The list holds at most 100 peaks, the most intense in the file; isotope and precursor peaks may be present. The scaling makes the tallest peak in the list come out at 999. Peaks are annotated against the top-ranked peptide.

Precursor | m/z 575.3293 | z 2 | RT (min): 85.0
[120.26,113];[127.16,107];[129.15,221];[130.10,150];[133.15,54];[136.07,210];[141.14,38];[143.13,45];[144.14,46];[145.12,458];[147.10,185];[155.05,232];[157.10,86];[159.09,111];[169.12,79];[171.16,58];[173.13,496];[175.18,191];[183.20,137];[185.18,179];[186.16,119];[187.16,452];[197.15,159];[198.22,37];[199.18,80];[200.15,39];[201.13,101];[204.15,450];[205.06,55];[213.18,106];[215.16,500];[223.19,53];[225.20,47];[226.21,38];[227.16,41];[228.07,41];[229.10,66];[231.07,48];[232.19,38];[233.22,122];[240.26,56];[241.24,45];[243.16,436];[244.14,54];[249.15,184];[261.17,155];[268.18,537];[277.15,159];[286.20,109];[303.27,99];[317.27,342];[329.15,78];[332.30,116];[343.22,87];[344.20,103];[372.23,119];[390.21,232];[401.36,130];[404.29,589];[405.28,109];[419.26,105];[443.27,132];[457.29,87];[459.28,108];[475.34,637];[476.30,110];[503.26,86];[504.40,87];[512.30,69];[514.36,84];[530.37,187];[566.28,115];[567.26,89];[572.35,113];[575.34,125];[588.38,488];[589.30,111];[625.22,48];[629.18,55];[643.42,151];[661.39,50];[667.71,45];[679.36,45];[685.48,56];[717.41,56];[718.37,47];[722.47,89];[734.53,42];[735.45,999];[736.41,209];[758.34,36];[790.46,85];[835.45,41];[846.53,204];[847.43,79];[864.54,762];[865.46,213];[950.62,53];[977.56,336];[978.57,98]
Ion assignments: y1 +K (147.10), y2 +G (204.15), y3 +L (317.27), y4 +S (404.29), y5 +A (475.34), y6 +L (588.38), y7 +F (735.45), y8 +E (864.54), y9 +L (977.56), b2 +AT (173.13), b3 +L (286.20), y1-H2O (129.15), y2-NH3 (187.16), y5-H2O (457.29), y7-H2O (717.41), y8-H2O (846.53), b2-H2O (155.05), b3-H2O (268.18), a2 (145.12), parent-H2O^2+ (566.28), y4 13C (405.28), y5 13C (476.30), y6 13C (589.30), y7 13C (736.41), y8 13C (865.46), y9 13C (978.57)
Proposed sequence: ATLEFLASLGK (prob. 99%)
Molecular formula: C53H88N12O16
Theoretical neutral mass: 1148.6441 Da
Mass error: -0.1 ppm
Intensity explained: 54%
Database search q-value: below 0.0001
Order not shown by the fragments: A1-T2

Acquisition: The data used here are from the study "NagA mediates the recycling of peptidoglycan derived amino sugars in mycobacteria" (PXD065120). Sample from Mycolicibacterium smegmatis. Experimental condition: material: whole cells; medium: Middlebrook 7H9; time: mid-exponential phase (OD600 0.8); genotype: wild type. Protein digestion was performed with trypsin. Spectra from Orbitrap Fusion. Fragment tolerance: 0.5 m/z.